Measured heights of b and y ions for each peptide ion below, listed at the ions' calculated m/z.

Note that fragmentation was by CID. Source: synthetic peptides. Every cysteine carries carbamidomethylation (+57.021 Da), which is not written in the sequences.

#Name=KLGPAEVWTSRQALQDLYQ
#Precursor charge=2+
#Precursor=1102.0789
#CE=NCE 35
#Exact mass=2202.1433
m/z (Th),intensity,Ion
310.140,1,y2
396.261,1,b4
423.224,1,y3
467.298,1,b5
535.287,1,b10++
538.251,2,y4
596.340,4,b6
611.315,1,y10++
613.338,1,b11++
661.839,1,y11++
666.309,3,y5
677.367,2,b12++
695.409,6,b7
712.886,3,b13++
769.428,5,b14++
779.393,2,y6
804.412,1,y13++
833.457,14,b15++
850.430,1,y7
868.934,2,y14++
881.488,8,b8
890.971,71,b16++
904.452,1,y15++
947.513,41,b17++
952.979,1,y16++
978.489,1,y8
981.489,4,y17++
982.536,4,b9
1029.044,100,b18++
1038.031,6,y18++
1069.568,3,b10
1134.590,3,y9
1221.622,6,y10
1225.669,6,b11
1322.670,9,y11
1353.727,4,b12
1424.765,10,b13
1508.749,13,y12
1537.849,10,b14
1607.818,6,y13
1665.907,2,b15
1736.860,2,y14
1780.934,2,b16
1807.897,1,y15
1894.018,1,b17
1904.950,1,y16
1961.972,2,y17
END

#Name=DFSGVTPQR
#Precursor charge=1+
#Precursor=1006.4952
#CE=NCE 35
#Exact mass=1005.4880
m/z (Th),intensity,Ion
350.135,1,b3
400.230,2,y3
407.156,1,b4
501.278,1,y4
506.225,1,b5
600.346,1,y5
607.272,1,b6
657.368,2,y6
744.400,3,y7
832.384,1,b8
891.468,100,y8
END

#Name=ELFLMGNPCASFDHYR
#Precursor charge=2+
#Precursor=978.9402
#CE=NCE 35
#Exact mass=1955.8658
m/z (Th),intensity,Ion
338.182,2,y2
390.202,6,b3
475.241,14,y3
503.286,3,b4
576.748,6,y9++
590.268,7,y4
633.770,2,y10++
634.327,6,b5
662.280,6,y11++
691.348,2,b6
727.801,6,y12++
737.337,6,y5
784.343,16,y13++
805.391,6,b7
810.353,1,b14++
824.369,18,y6
857.877,17,y14++
895.406,8,y7
902.444,4,b8
914.419,16,y15++
1055.436,7,y8
1062.475,1,b9
1133.512,3,b10
1152.489,100,y9
1220.544,4,b11
1266.532,16,y10
1323.553,53,y11
1367.612,3,b12
1454.594,18,y12
1482.639,2,b13
1567.678,3,y13
1619.698,4,b14
1714.746,1,y14
1782.761,5,b15
1827.831,1,y15
END

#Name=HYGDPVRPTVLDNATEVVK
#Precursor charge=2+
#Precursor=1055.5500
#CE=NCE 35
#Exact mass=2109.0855
m/z (Th),intensity,Ion
301.130,6,b2
345.250,4,y3
358.151,3,b3
473.178,72,b4
474.292,23,y4
512.254,1,b9++
544.303,1,y10++
561.788,2,b10++
570.231,1,b5
575.340,5,y5
618.330,2,b11++
643.354,1,y12++
646.377,3,y6
669.299,5,b6
675.844,6,b12++
721.404,1,y13++
732.865,6,b13++
760.420,61,y7
768.384,17,b14++
819.465,100,y15++
825.400,16,b7
875.447,28,y8
876.978,9,y16++
883.429,97,b16++
922.453,3,b8
987.021,11,y18++
988.531,8,y9
1023.501,11,b9
1087.599,2,y10
1122.569,6,b10
1188.647,1,y11
1235.653,8,b11
1285.700,13,y12
1350.680,67,b12
1441.801,2,y13
1464.723,4,b13
1535.760,6,b14
1636.808,2,b15
1637.922,71,y15
1752.949,1,y16
1765.850,6,b16
1809.970,3,y17
1864.919,4,b17
1963.987,1,b18
END

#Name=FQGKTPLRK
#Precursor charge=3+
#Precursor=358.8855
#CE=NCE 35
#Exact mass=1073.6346
m/z (Th),intensity,Ion
147.113,1,y1
152.111,1,y2++
231.129,1,b4++
257.179,12,y4++
276.134,22,b2
281.653,4,b5++
303.214,1,y2
307.703,5,y5++
330.179,2,b6++
333.156,4,b3
371.750,1,y6++
386.721,1,b7++
400.261,100,y7++
416.298,4,y3
461.251,4,b4
464.290,25,y8++
464.772,25,b8++
513.351,11,y4
562.298,2,b5
614.398,3,y5
659.351,1,b6
742.493,1,y6
772.435,1,b7
799.515,1,y7
END

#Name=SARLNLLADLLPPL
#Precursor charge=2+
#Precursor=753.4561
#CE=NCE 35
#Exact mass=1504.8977
m/z (Th),intensity,Ion
229.155,6,y2
315.178,1,b3
326.207,59,y3
420.259,1,b8++
428.262,1,b4
439.292,3,y4
477.772,1,b9++
534.314,4,b10++
542.305,2,b5
552.376,2,y5
590.856,5,b11++
639.382,8,b12++
655.389,6,b6
667.403,4,y6
687.909,14,b13++
738.440,2,y7
768.473,3,b7
839.510,4,b8
851.524,1,y8
954.537,2,b9
964.608,1,y9
1067.621,5,b10
1078.651,1,y10
1180.705,100,b11
1191.735,1,y11
1277.758,1,b12
1374.810,1,b13
END

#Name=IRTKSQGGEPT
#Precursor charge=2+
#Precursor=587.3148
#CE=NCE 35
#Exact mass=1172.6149
m/z (Th),intensity,Ion
217.118,34,y2
270.192,2,b2
371.240,2,b3
452.722,5,y9++
460.204,5,y5
479.259,30,b9++
499.335,10,b4
527.786,53,b10++
530.773,5,y10++
675.294,2,y7
714.426,12,b6
771.447,4,b7
803.389,1,y8
828.469,2,b8
904.437,4,y9
957.511,100,b9
END

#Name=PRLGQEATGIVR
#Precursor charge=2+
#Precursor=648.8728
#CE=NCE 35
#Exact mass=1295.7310
m/z (Th),intensity,Ion
254.161,27,b2
274.187,6,y2
341.188,2,b6++
367.245,4,b3
373.214,1,y7++
376.706,1,b7++
387.271,3,y3
424.267,7,b4
427.230,6,b8++
437.243,2,y8++
444.293,12,y4
455.741,17,b9++
512.283,7,b10++
522.296,3,y10++
545.341,15,y5
552.325,12,b5
561.817,8,b11++
600.346,20,y11++
616.378,85,y6
681.368,50,b6
745.420,20,y7
752.405,12,b7
853.453,6,b8
873.479,9,y8
910.474,31,b9
930.500,44,y9
1023.558,39,b10
1043.584,100,y10
1122.627,65,b11
1199.686,1,y11
END

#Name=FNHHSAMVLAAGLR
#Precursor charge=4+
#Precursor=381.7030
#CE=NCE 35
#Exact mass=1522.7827
m/z (Th),intensity,Ion
144.605,1,y2++
173.116,2,y3++
175.119,1,y1
179.417,1,b4+++
200.092,1,b3++
208.634,16,y4++
232.107,1,b6+++
244.153,12,y5++
262.119,1,b2
268.622,1,b4++
288.203,5,y2
300.695,1,y6++
312.138,1,b5++
345.224,43,y3
346.504,15,b9+++
347.656,2,b6++
399.178,1,b3
413.177,7,b7++
416.262,34,y4
421.564,1,y12+++
450.564,1,b13+++
451.268,1,y9++
459.579,1,y13+++
462.711,32,b8++
487.299,18,y5
519.253,85,b9++
536.236,1,b4
554.771,100,b10++
563.313,1,y11++
590.290,6,b11++
600.383,1,y6
688.864,1,y13++
694.306,1,b6
825.346,1,b7
901.529,1,y9
924.414,1,b8
END

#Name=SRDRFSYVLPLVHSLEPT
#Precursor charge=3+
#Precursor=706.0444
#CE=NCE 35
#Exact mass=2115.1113
m/z (Th),intensity,Ion
217.118,5,y2
244.140,1,b2
258.138,1,b4++
331.672,1,b5++
342.172,1,y6++
346.161,1,y3
359.167,1,b3
375.188,1,b6++
448.248,1,y8++
456.720,1,b7++
459.245,1,y4
496.774,1,y9++
506.254,1,b8++
515.268,1,b4
546.277,1,y5
553.316,16,y10++
562.796,3,b9++
602.850,1,y11++
611.322,1,b10++
662.337,1,b5
667.864,6,b11++
683.336,4,y6
684.382,3,y12++
717.399,13,b12++
749.369,1,b6
782.404,1,y7
785.928,12,b13++
801.432,1,y14++
829.444,6,b14++
879.483,1,y15++
885.986,14,b15++
895.488,1,y8
912.432,1,b7
936.996,3,y16++
950.507,100,b16++
992.541,1,y9
999.034,1,b17++
1011.501,1,b8
1015.047,1,y17++
1105.625,1,y10
1124.585,1,b9
1204.694,1,y11
1221.637,1,b10
1334.722,1,b11
1367.757,1,y12
1433.790,1,b12
1601.857,1,y14
1657.881,1,b14
END